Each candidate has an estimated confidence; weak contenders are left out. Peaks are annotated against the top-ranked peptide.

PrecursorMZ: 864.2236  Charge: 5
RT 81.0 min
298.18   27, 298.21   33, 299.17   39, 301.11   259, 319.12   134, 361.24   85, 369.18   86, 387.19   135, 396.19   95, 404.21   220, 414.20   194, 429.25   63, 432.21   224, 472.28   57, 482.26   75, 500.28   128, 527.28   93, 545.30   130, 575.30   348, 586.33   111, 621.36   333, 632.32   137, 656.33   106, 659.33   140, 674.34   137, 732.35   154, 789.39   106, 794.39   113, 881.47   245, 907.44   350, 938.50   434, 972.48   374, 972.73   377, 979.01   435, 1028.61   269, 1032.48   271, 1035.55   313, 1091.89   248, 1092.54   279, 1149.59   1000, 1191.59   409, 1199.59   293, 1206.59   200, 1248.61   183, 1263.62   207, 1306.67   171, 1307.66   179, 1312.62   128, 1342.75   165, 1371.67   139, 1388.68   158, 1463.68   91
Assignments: 301.11 b4-H2O, 319.12 b4, 361.24 y3, 387.19 SDAL internal, 404.21 a5, 414.20 b5-H2O, 432.21 b5, 527.28 b6-H2O, 545.30 b6, 575.30 y10²⁺, 621.36 y5, 632.32 y11²⁺, 656.33 y16³⁺, 674.34 b7, 881.47 y7, 938.50 y8, 1032.48 y17-NH3²⁺, 1149.59 y10, 1199.59 y20²⁺, 1263.62 y11, 1306.67 y22²⁺, 1463.68 b14
Peptide matches:
- SSSGLLEWDSKSDALETLGFLNHYQM[Oxidation]KNPNGPYPYTLK (prob. 90%)
PTMs: oxidation on M26
Precursor error: +1.9 ppm
Backbone bonds with an ion: 14 of 37
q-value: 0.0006
Protein match: Heterogeneous nuclear ribonucleoprotein L (Hnrnpl, Q8R081)
Species: Mus musculus
Measured neutral mass: 4316.082 Da

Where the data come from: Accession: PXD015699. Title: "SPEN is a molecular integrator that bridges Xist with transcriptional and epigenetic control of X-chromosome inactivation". The sample originates from Mus musculus. The sample: material: nuclear extract; extract: GFP-trap immunoprecipitate. Enzymatic digestion was performed using trypsin. The instrument in this experiment was Q Exactive HF-X; ions were fragmented by HCD.